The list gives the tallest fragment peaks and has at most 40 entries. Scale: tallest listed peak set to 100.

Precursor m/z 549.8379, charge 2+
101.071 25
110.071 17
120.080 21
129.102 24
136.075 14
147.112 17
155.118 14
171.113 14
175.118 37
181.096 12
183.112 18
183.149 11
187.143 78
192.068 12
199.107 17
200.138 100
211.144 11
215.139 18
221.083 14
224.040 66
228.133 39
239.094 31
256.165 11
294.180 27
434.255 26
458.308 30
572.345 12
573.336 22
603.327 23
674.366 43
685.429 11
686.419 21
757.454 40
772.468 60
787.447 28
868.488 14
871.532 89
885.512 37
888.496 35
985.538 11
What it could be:
* NIVSLNLAVR, probability 90%
Modifications: none | Formula: C48H87N15O14 | Precursor mass error: +5.1 ppm | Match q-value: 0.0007 | Order not fixed by the main ion series: N1-I2, L7-V9
Marked peaks:
101.071 25 ?
110.071 17 ?
120.080 21 ?
129.102 24 ?
136.075 14 ?
147.112 17 ?
155.118 14 ?
171.113 14 ?
175.118 37 y1
181.096 12 ?
183.112 18 ?
183.149 11 ?
187.143 78 ?
192.068 12 ?
199.107 17 ?
200.138 100 a2
211.144 11 ?
215.139 18 ?
221.083 14 ?
224.040 66 ?
228.133 39 b2
239.094 31 ?
256.165 11 ?
294.180 27 ?
434.255 26 ?
458.308 30 y4
572.345 12 y5
573.336 22 ?
603.327 23 ?
674.366 43 ?
685.429 11 y6
686.419 21 ?
757.454 40 ?
772.468 60 y7
787.447 28 ?
868.488 14 ?
871.532 89 y8
885.512 37 ?
888.496 35 ?
985.538 11 ?

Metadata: Digestion of the proteins employed trypsin. Note that the instrument was Q Exactive HF.